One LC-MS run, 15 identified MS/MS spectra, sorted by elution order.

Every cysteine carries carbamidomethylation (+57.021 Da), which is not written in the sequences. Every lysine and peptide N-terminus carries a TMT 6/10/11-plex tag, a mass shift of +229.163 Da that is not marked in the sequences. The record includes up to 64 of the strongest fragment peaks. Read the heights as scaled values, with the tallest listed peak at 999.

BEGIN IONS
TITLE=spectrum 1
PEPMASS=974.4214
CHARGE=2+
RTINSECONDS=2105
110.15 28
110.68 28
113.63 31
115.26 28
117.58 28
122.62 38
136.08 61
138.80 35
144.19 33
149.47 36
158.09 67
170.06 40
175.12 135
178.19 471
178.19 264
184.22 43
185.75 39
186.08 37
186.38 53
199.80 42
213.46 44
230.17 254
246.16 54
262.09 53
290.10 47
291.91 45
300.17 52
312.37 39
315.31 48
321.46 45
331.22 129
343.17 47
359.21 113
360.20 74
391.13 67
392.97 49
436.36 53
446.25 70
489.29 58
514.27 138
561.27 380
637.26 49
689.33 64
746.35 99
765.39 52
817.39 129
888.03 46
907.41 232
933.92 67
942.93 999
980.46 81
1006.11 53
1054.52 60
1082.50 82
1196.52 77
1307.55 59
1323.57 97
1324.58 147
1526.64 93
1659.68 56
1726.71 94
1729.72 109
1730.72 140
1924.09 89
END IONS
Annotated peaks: 175.12 y1, 246.16 y2, 360.20 y3, 359.21 b1, 446.25 b2, 561.27 b3, 689.33 b4, 746.35 b5, 817.39 b6, 980.46 b7, 158.09 y1-NH3, 343.17 y3-NH3, 514.27 y5-CH4SO, 1323.57 y12-CH4SO, 331.22 a1, 391.13 int(TCE), 136.08 Imm-Y, 230.17 tag ion, 1324.58 y12-CH4SO 13C
Proposed peptide: ESDQGAYTCEAM[Oxidation]NAR 0.99

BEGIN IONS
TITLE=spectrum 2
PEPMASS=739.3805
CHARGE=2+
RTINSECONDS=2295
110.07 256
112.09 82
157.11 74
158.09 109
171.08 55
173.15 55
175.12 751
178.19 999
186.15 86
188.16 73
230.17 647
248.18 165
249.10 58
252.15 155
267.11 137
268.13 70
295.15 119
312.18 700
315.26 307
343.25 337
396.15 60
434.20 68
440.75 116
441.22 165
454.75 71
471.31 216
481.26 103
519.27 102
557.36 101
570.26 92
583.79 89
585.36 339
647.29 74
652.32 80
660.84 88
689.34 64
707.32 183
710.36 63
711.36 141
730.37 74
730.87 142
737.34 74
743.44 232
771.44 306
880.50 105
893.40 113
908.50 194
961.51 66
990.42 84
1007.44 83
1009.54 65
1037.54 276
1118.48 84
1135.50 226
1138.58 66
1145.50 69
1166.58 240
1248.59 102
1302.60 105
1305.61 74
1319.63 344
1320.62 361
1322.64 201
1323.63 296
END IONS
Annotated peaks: 175.12 y1, 312.18 y2, 441.22 y3, 570.26 y4, 707.32 y5, 893.40 y6, 1007.44 y7, 1135.50 y8, 343.25 b1, 471.31 b2, 585.36 b3, 771.44 b4, 908.50 b5, 454.75 b5^2, 1037.54 b6, 519.27 b6^2, 1166.58 b7, 583.79 b7^2, 652.32 b8^2, 157.11 y1-H2O, 158.09 y1-NH3, 295.15 y2-NH3, 990.42 y7-NH3, 1118.48 y8-NH3, 315.26 a1, 557.36 a3, 743.44 a4, 880.50 a5, 1009.54 a6, 1138.58 a7, 730.37 precursor-H2O^2, 730.87 precursor-NH3^2, 249.10 int(HE-H2O), 267.11 int(HE), 396.15 int(HEE), 110.07 Imm-H, 112.09 Imm-R-NH3, 230.17 tag ion
Proposed peptide: IQNWHEEHR 0.99

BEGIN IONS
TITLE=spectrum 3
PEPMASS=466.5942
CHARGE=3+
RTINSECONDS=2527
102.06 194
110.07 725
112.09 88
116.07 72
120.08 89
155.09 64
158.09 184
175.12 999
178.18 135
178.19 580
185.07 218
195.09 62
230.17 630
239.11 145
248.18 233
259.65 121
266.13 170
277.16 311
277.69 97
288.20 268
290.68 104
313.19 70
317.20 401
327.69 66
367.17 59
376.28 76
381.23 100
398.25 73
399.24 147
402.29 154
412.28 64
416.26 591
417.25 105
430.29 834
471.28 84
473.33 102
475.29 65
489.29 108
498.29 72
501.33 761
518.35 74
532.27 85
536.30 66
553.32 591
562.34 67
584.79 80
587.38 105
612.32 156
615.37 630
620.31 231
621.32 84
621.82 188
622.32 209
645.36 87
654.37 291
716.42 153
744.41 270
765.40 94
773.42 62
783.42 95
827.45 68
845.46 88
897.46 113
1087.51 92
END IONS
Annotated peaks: 175.12 y1, 288.20 y2, 416.26 y3, 553.32 y4, 277.16 y4^2, 654.37 y5, 327.69 y5^2, 783.42 y6, 897.46 y7, 317.20 b1, 430.29 b2, 501.33 b3, 615.37 b4, 744.41 b5, 845.46 b6, 158.09 y1-NH3, 398.25 y3-H2O, 399.24 y3-NH3, 536.30 y4-NH3, 765.40 y6-H2O, 412.28 b2-H2O, 827.45 b6-H2O, 402.29 a2, 473.33 a3, 587.38 a4, 716.42 a5, 239.11 int(TH), 266.13 int(HQ), 367.17 int(THQ), 102.06 Imm-E, 110.07 Imm-H, 112.09 Imm-R-NH3, 230.17 tag ion
Proposed peptide: SLANETHQLR 0.99

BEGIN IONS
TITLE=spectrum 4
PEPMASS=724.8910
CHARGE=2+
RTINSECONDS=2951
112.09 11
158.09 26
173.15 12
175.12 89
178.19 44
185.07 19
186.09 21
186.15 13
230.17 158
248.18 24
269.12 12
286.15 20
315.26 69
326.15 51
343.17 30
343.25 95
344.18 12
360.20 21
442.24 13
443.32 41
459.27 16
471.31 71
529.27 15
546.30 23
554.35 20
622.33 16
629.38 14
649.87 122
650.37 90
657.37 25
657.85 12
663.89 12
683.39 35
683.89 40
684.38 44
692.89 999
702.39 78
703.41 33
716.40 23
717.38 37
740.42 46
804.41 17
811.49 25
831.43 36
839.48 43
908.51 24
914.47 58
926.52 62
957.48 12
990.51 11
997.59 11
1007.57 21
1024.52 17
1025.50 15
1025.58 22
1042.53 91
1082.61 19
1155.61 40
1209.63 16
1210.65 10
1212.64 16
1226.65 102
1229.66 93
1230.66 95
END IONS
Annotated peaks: 175.12 y1, 360.20 y3, 459.27 y4, 546.30 y5, 702.39 y7, 831.43 y8, 343.25 b1, 471.31 b2, 804.41 b5, 990.51 b7, 158.09 y1-NH3, 286.15 y2-NH3, 343.17 y3-NH3, 442.24 y4-NH3, 529.27 y5-NH3, 684.38 y7-H2O, 914.47 y9-CH4SO, 1042.53 y10-CH4SO, 554.35 b3-CH4SO, 683.39 b4-CH4SO, 740.42 b5-CH4SO, 839.48 b6-CH4SO, 926.52 b7-CH4SO, 1025.58 b8-CH4SO, 1082.61 b9-CH4SO, 315.26 a1, 443.32 a2, 692.89 precursor-CH4SO^2, 112.09 Imm-R-NH3, 230.17 tag ion
Proposed peptide: LQM[Oxidation]EGVSVGQR 0.99

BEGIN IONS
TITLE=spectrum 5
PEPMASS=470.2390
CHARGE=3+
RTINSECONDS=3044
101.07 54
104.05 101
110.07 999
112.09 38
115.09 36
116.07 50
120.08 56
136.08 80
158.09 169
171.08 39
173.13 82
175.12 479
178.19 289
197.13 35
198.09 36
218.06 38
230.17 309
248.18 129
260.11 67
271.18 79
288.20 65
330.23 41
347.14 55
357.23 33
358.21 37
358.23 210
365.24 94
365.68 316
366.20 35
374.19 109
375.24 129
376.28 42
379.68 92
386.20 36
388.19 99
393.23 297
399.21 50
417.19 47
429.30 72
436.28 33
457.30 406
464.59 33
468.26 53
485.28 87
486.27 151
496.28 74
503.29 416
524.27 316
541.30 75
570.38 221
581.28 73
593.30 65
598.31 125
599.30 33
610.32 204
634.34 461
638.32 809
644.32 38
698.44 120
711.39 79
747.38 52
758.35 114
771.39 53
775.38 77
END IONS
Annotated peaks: 175.12 y1, 288.20 y2, 375.24 y3, 503.29 y4, 634.34 y5, 771.39 y6, 386.20 y6^2, 393.23 b1, 524.27 b2, 638.32 b3, 775.38 b4, 388.19 b4^2, 158.09 y1-NH3, 271.18 y2-NH3, 357.23 y3-H2O, 358.21 y3-NH3, 485.28 y4-H2O, 486.27 y4-NH3, 758.35 b4-NH3, 379.68 b4-NH3^2, 365.24 a1, 496.28 a2, 610.32 a3, 747.38 a4, 260.11 int(MQ), 347.14 int(MQS), 101.07 Imm-Q, 104.05 Imm-M, 110.07 Imm-H, 112.09 Imm-R-NH3, 136.08 Imm-Y, 230.17 tag ion
Proposed peptide: YMNHMQSLR 0.99

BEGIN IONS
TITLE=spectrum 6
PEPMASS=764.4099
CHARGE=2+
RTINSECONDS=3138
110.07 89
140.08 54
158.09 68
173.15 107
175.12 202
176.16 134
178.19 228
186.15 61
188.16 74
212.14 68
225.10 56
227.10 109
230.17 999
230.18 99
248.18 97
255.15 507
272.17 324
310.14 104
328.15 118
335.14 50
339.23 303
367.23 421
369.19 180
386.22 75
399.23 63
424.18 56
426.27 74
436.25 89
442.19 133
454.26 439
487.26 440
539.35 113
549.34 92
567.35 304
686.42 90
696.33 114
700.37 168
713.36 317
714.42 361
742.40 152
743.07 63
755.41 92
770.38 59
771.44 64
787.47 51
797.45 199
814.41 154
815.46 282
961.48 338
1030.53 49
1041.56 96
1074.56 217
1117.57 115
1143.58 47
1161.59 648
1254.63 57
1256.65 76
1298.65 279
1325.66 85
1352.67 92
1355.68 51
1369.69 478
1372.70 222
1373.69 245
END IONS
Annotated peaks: 175.12 y1, 272.17 y2, 386.22 y3, 487.26 y4, 713.36 y6, 814.41 y7, 961.48 y8, 1074.56 y9, 1161.59 y10, 367.23 b1, 454.26 b2, 567.35 b3, 714.42 b4, 815.46 b5, 1041.56 b7, 1256.65 b9, 158.09 y1-NH3, 255.15 y2-NH3, 369.19 y3-NH3, 696.33 y6-NH3, 1143.58 y10-H2O, 436.25 b2-H2O, 549.34 b3-H2O, 797.45 b5-H2O, 399.23 b5-H2O^2, 339.23 a1, 426.27 a2, 539.35 a3, 686.42 a4, 787.47 a5, 755.41 precursor-H2O^2, 227.10 int(PE), 310.14 int(TPE-H2O), 328.15 int(TPE), 442.19 int(PETN), 110.07 Imm-H, 230.17 tag ion
Proposed peptide: HSIFTPETNPR 0.99

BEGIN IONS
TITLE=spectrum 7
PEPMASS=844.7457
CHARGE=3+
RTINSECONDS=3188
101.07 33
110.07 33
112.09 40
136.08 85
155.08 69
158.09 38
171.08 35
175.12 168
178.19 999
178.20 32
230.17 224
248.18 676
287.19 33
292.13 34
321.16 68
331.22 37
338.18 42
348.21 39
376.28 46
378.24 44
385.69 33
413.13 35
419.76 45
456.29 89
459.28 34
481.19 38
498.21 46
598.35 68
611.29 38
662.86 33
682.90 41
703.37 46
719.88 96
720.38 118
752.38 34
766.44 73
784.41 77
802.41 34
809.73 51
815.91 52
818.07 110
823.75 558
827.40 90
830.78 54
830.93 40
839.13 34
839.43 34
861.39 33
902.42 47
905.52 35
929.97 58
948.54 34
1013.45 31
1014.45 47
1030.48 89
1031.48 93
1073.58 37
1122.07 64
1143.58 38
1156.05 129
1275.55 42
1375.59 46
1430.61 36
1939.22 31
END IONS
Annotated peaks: 175.12 y1, 338.18 y2, 498.21 y3, 611.29 y4, 902.42 y6, 1030.48 y7, 1375.59 y10, 331.22 b1, 459.28 b2, 815.91 b12^2, 158.09 y1-NH3, 321.16 y2-NH3, 481.19 y3-NH3, 1013.45 y7-NH3, 598.35 b3-NH3, 348.21 b4-NH3^2, 766.44 b5-NH3, 101.07 Imm-Q, 112.09 Imm-R-NH3, 136.08 Imm-Y, 230.17 tag ion, 1031.48 y7 13C
Proposed peptide: TQRPAM[Oxidation]VQTEDQYQLCYR 0.99

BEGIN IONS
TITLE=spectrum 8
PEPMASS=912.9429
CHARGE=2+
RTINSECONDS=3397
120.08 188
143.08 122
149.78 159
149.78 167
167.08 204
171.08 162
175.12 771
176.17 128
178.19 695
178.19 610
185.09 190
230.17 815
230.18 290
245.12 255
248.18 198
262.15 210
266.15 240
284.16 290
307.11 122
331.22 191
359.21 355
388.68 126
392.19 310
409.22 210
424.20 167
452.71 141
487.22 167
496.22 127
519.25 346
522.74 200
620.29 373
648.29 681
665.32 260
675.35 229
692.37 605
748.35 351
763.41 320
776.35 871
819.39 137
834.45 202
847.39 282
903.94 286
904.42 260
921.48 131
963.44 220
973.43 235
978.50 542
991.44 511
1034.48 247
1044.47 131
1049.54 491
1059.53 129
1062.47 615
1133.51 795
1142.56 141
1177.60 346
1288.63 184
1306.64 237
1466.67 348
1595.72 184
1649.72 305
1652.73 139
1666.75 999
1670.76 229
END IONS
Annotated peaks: 175.12 y1, 262.15 y2, 409.22 y3, 692.37 y6, 763.41 y7, 834.45 y8, 921.48 y9, 978.50 y10, 1049.54 y11, 1177.60 y12, 1306.64 y13, 1466.67 y14, 359.21 b1, 519.25 b2, 648.29 b3, 776.35 b4, 847.39 b5, 991.44 b7, 1062.47 b8, 1133.51 b9, 245.12 y2-NH3, 392.19 y3-NH3, 675.35 y6-NH3, 1288.63 y13-H2O, 973.43 b7-H2O, 1044.47 b8-H2O, 331.22 a1, 620.29 a3, 748.35 a4, 819.39 a5, 963.44 a7, 1034.48 a8, 903.94 precursor-H2O^2, 143.08 int(AA), 167.08 int(PS-H2O), 185.09 int(PS), 266.15 int(PSV-H2O), 284.16 int(PSV), 120.08 Imm-F, 230.17 tag ion
Proposed peptide: ECEQAGSAAPSVFSR 0.99

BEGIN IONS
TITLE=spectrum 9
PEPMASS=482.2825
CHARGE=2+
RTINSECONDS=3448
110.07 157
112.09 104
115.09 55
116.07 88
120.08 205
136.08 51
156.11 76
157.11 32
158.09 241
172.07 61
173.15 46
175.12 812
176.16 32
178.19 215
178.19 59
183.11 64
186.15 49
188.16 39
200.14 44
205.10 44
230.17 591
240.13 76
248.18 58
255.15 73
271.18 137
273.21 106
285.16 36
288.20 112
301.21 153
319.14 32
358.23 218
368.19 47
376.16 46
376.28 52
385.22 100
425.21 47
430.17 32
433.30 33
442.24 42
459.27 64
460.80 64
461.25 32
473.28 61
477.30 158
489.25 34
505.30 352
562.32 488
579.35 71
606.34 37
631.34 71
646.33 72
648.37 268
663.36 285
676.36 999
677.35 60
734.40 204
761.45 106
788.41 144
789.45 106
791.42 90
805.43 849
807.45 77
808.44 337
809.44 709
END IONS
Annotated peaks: 175.12 y1, 288.20 y2, 459.27 y4, 606.34 y5, 663.36 y6, 301.21 b1, 358.23 b2, 505.30 b3, 562.32 b4, 676.36 b5, 789.45 b6, 157.11 y1-H2O, 158.09 y1-NH3, 271.18 y2-NH3, 385.22 y3-NH3, 442.24 y4-NH3, 646.33 y6-NH3, 273.21 a1, 477.30 a3, 648.37 a5, 761.45 a6, 473.28 precursor-H2O^2, 172.07 int(GN), 205.10 int(GF), 285.16 int(GNL), 319.14 int(FGN), 376.16 int(GFGN), 112.09 Imm-R-NH3, 120.08 Imm-F, 230.17 tag ion
Proposed peptide: AGFGNLR 0.99

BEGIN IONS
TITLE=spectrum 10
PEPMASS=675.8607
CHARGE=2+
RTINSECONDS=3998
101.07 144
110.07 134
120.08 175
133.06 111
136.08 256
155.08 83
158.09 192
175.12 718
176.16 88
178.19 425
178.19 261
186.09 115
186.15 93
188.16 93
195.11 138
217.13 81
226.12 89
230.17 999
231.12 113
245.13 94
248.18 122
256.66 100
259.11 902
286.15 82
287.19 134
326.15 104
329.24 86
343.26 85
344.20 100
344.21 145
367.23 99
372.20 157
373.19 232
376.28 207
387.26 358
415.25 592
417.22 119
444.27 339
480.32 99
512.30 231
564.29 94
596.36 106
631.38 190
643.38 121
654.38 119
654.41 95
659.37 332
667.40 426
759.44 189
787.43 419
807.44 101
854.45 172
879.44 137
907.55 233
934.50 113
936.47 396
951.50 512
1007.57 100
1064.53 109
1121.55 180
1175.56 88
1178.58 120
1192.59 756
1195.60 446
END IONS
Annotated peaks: 175.12 y1, 417.22 y4, 564.29 y5, 936.47 y8, 1064.53 y10, 287.19 b1, 344.21 b2, 415.25 b3, 659.37 b5, 787.43 b6, 934.50 b7, 158.09 y1-NH3, 286.15 y2-NH3, 387.26 a3, 631.38 a5, 759.44 a6, 226.12 int(GAP), 373.19 int(PFQ), 101.07 Imm-Q, 120.08 Imm-F, 230.17 tag ion
Proposed peptide: GGAPFQFGGQR 0.99

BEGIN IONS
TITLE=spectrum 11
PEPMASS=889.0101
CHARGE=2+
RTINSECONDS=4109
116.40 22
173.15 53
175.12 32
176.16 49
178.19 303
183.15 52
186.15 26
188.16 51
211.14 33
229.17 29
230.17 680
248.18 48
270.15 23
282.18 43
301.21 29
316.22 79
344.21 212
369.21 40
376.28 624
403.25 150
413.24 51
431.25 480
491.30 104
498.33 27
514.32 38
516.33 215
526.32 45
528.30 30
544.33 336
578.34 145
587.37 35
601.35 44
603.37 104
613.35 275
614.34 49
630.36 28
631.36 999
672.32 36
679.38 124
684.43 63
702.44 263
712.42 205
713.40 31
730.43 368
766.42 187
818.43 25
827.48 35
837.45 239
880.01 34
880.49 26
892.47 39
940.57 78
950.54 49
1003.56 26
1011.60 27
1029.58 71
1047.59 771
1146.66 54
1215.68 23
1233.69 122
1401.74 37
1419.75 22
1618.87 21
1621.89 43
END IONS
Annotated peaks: 376.28 y1, 491.30 y2, 578.34 y3, 679.38 y4, 766.42 y5, 837.45 y6, 950.54 y7, 1047.59 y8, 1146.66 y9, 1233.69 y10, 344.21 b1, 431.25 b2, 544.33 b3, 631.36 b4, 730.43 b5, 827.48 b6, 940.57 b7, 1011.60 b8, 1401.74 b12, 1029.58 y8-H2O, 1215.68 y10-H2O, 413.24 b2-H2O, 526.32 b3-H2O, 613.35 b4-H2O, 614.34 b4-NH3, 712.42 b5-H2O, 713.40 b5-NH3, 316.22 a1, 403.25 a2, 516.33 a3, 603.37 a4, 702.44 a5, 880.01 precursor-H2O^2, 880.49 precursor-NH3^2, 183.15 int(PI-CO), 211.14 int(PI), 282.18 int(PIA), 369.21 int(PIAS), 230.17 tag ion
Proposed peptide: NSISVPIASTSDK 0.99

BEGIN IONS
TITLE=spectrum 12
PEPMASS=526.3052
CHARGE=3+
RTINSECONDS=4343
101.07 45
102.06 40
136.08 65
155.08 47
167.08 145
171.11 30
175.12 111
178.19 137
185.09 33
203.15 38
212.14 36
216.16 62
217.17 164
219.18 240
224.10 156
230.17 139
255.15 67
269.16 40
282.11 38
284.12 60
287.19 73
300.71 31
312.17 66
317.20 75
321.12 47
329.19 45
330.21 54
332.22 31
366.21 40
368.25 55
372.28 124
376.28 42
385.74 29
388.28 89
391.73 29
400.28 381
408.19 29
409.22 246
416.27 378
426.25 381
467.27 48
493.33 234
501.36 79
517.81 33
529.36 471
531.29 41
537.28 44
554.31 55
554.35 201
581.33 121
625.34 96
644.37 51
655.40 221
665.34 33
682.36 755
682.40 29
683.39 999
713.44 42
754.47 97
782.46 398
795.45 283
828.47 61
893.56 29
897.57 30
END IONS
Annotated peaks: 175.12 y1, 329.19 y3, 426.25 y4, 554.31 y5, 625.34 y6, 682.36 y7, 795.45 y8, 287.19 b1, 400.28 b2, 554.35 b4, 683.39 b5, 782.46 b6, 255.15 y2-NH3, 312.17 y3-NH3, 409.22 y4-NH3, 537.28 y5-NH3, 665.34 y7-NH3, 372.28 a2, 655.40 a5, 754.47 a6, 155.08 int(PG), 171.11 int(LG), 284.12 int(PGE), 101.07 Imm-Q, 102.06 Imm-E, 230.17 tag ion
Proposed peptide: GLPGEVLGAQPGPR 0.99

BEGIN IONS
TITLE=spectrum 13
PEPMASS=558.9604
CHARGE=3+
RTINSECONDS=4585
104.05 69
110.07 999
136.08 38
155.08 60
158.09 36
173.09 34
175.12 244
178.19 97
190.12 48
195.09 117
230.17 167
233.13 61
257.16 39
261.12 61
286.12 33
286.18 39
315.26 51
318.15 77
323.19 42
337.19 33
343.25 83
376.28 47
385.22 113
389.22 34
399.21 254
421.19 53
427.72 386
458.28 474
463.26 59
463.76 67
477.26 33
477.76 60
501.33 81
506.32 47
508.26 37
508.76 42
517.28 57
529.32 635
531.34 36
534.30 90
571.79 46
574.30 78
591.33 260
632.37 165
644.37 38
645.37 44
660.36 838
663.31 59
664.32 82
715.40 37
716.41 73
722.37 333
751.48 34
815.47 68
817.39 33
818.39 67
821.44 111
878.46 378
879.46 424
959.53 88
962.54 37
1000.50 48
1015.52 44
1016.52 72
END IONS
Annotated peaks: 175.12 y1, 534.30 y4, 591.33 y5, 722.37 y6, 821.44 y7, 878.46 y8, 1015.52 y9, 508.26 y9^2, 343.25 b1, 458.28 b2, 529.32 b3, 660.36 b4, 399.21 b5^2, 427.72 b6^2, 477.26 b7^2, 158.09 y1-NH3, 257.16 y2-NH3, 517.28 y4-NH3, 574.30 y5-NH3, 315.26 a1, 501.33 a3, 632.37 a4, 155.08 int(GP), 195.09 int(HG), 233.13 int(PY-CO), 261.12 int(PY), 286.12 int(MGP), 318.15 int(GPY), 104.05 Imm-M, 110.07 Imm-H, 136.08 Imm-Y, 230.17 tag ion, 508.76 y9^2 13C, 879.46 y8 13C
Proposed peptide: IDAMHGVMGPYVR 0.99

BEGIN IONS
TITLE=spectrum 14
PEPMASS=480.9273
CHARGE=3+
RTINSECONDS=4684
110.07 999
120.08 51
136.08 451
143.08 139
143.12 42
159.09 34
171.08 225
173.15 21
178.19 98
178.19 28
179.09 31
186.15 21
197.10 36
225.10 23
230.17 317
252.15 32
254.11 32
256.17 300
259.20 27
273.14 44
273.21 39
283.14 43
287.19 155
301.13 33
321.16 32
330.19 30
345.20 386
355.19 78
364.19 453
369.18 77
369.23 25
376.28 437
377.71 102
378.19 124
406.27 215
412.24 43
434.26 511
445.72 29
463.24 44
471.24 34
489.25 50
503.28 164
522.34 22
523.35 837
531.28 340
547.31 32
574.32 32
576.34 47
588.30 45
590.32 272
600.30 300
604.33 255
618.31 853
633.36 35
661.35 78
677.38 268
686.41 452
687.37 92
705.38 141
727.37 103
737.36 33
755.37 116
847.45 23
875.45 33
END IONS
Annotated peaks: 376.28 y1, 523.35 y2, 686.41 y3, 412.24 y4^2, 345.20 b1, 531.28 b2, 618.31 b3, 755.37 b4, 378.19 b4^2, 600.30 b3-H2O, 737.36 b4-H2O, 369.18 b4-H2O^2, 503.28 a2, 590.32 a3, 727.37 a4, 197.10 int(SH-CO), 225.10 int(SH), 273.14 int(HY-CO), 301.13 int(HY), 110.07 Imm-H, 120.08 Imm-F, 136.08 Imm-Y, 159.09 Imm-W, 230.17 tag ion
Proposed peptide: DWSHYFK 0.99

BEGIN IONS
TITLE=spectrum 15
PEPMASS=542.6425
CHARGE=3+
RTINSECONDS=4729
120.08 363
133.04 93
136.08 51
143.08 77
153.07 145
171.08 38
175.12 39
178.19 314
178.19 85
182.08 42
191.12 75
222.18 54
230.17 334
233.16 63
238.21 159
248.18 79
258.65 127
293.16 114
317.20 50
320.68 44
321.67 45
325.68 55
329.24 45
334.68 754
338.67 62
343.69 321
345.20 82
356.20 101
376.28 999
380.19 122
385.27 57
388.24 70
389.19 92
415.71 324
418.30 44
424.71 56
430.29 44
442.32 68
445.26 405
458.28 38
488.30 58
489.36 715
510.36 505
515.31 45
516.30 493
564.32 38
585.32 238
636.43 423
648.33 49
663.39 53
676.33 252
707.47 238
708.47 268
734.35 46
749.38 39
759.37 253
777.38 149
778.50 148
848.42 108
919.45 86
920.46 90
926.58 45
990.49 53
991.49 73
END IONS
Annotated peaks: 376.28 y1, 489.36 y2, 636.43 y3, 707.47 y4, 778.50 y5, 317.20 b1, 388.24 b2, 445.26 b3, 516.30 b4, 676.33 b5, 777.38 b6, 848.42 b7, 919.45 b8, 990.49 b9, 759.37 b6-H2O, 488.30 a4, 648.33 a5, 749.38 a6, 143.08 int(AA), 120.08 Imm-F, 133.04 Imm-C(cam), 230.17 tag ion, 920.46 b8 13C
Proposed peptide: SAGACTAAAFLK 0.99

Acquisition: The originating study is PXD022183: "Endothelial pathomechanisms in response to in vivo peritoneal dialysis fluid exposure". organism=Homo sapiens. Protein cleavage by trypsin. These are HCD spectra acquired on Q Exactive.